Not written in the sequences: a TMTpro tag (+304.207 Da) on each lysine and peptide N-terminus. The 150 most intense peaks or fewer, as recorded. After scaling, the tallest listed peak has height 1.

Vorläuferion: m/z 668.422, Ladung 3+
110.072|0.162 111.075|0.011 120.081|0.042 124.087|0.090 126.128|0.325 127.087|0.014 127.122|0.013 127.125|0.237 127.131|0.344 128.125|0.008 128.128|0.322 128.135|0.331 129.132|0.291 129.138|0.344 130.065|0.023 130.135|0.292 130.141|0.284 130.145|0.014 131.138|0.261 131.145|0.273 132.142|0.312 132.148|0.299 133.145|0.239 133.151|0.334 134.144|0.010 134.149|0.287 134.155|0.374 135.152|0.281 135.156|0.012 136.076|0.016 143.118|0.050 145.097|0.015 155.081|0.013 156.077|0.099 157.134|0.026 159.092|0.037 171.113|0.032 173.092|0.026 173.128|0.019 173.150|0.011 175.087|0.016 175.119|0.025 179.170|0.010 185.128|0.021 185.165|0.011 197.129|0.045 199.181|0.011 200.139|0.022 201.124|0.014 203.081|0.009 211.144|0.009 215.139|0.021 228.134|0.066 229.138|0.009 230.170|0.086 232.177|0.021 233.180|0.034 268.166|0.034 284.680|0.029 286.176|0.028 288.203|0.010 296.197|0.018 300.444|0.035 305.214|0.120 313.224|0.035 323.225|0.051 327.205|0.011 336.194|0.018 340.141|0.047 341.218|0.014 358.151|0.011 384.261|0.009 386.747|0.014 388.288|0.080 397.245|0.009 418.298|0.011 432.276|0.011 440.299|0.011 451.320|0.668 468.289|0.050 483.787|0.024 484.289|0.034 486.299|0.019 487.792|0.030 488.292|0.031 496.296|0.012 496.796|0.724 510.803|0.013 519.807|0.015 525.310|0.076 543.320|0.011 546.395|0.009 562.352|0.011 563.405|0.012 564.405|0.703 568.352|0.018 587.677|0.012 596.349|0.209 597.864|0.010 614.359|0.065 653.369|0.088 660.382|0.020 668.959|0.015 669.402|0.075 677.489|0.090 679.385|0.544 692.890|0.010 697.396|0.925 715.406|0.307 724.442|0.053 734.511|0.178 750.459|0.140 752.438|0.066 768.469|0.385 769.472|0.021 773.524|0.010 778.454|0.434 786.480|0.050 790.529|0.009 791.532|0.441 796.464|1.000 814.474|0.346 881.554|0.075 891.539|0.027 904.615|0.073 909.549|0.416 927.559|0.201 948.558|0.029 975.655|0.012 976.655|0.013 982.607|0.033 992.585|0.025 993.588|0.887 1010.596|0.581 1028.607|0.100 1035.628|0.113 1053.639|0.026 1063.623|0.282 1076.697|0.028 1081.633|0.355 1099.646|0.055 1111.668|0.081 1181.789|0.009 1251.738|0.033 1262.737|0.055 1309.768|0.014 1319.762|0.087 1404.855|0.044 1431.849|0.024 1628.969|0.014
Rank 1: H[Oxidation]GTVVLTALGGILK
Assignment confidence: tentative, 55%
Other candidates: H[Oxidation]GVTVLTALGGILK (speculative, 15%)
Two adjacent residues could be the other way round.
Neutral mass: 2002.244 Da
Annotation for the leading candidate:
b5-H2O+ 796.464
b4-H2O+ 697.396
y2+ 564.405
y1+ 451.320
b7-H2O+ 1010.596
y5+ 791.532
b6-H2O+ 909.549
tag reporter 134.155
b8-H2O+ 1081.633
b5+ 814.474
tag reporter 127.131
tag reporter 129.138
tag reporter 133.151
tag reporter 128.135
tag reporter 126.128
tag reporter 128.128
tag reporter 132.142
b4+ 715.406
tag reporter 132.148
tag reporter 130.135
tag reporter 129.132
tag reporter 134.149
tag reporter 130.141
tag reporter 135.152
tag reporter 131.145
tag reporter 131.138
tag reporter 133.145
tag reporter 127.125
b6+ 927.559
y4+ 734.511
imm H 110.072
tag ion 305.214
b7+ 1028.607
y3+ 677.489
y6+ 904.615
internal LGG 228.134
b8+ 1099.646
internal LG-CO 143.118
a5+ 786.480
internal LT-H2O 197.129
internal LTA-H2O 268.166
b10-H2O+ 1251.738
internal LG 171.113
internal LTA 286.176
y8+ 1076.697
internal TA 173.092
internal AL-CO 157.134
internal LT 215.139
internal AL 185.128
internal TV-CO 173.128
internal TA-CO 145.097
internal LGGI 341.218
tag reporter 130.145
internal TV 201.124
internal TA-H2O 155.081
y7+ iso1 976.655
tag reporter 127.122
tag reporter 135.156
y7+ 975.655
imm H iso1 111.075
tag reporter 134.144
b9-H2O++ 597.864
y2-H2O+ 546.395
internal LGG iso1 229.138
tag reporter 128.125

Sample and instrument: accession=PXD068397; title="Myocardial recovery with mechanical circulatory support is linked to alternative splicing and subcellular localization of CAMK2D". Sample: Homo sapiens. Proteins were proteolysed with trypsin. Acquisition instrument: Q Exactive HF-X. These are deconvoluted peaks, so an ion of higher charge, the precursor included, can appear at its 1+ m/z.